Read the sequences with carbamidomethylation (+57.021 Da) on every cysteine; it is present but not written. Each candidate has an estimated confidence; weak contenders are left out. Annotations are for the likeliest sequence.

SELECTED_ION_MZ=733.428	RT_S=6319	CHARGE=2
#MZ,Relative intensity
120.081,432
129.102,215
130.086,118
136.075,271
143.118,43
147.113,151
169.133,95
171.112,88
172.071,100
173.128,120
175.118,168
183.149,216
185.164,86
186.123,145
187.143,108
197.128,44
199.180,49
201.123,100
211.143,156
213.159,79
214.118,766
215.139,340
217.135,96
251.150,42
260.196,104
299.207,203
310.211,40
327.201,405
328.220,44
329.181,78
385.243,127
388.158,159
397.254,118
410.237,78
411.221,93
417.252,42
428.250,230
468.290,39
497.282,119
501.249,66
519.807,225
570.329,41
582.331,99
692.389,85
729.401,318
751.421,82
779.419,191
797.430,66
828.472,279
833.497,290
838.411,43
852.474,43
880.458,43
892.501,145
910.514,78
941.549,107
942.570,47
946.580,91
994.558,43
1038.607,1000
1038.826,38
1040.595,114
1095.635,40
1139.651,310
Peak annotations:
* 120.08 = Imm-F
* 129.10 = y1-H2O
* 130.09 = y1-NH3
* 147.11 = y1
* 183.15 = internal PI-CO
* 185.16 = internal IV-CO
* 186.12 = a2
* 187.14 = internal IT-CO
* 197.13 = internal IT-H2O
* 211.14 = internal PI
* 213.16 = internal IV
* 214.12 = b2
* 215.14 = internal IT
* 251.15 = internal HI
* 260.20 = y2
* 299.21 = a3
* 310.21 = internal PIV
* 327.20 = b3
* 328.22 = internal LIT
* 397.25 = y3
* 410.24 = b4-H2O
* 428.25 = b4
* 468.29 = y4
* 519.81 = y9²⁺
* 570.33 = y10²⁺
* 582.33 = y5
* 729.40 = y6
* 828.47 = y7
* 941.55 = y8
* 1038.61 = y9
* 1139.65 = y10
Proposed sequence: (+43.01)-GLITPIVFNAHIK (confidence 0.99)
Mods: carbamylation on the N-terminus; Calculated monoisotopic mass: 1464.8453 Da; Cleavages seen: 11 of 12; Source protein: Dihydrolipoyllysine-residue acetyltransferase component of pyruvate dehydrogenase complex, mitochondrial (DLAT, P10515); Protein positions: 520-532; Species: Homo sapiens; Precursor neutral mass: 1464.841 Da; Order not fixed by the main ion series: G1-L2

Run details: The analysed material came from Homo sapiens. Conditions of this sample: run type: fraction series; strain: HEK293; material: cells; dose: 1 mg peptide; fraction: 06. How were the ions fragmented? By HCD.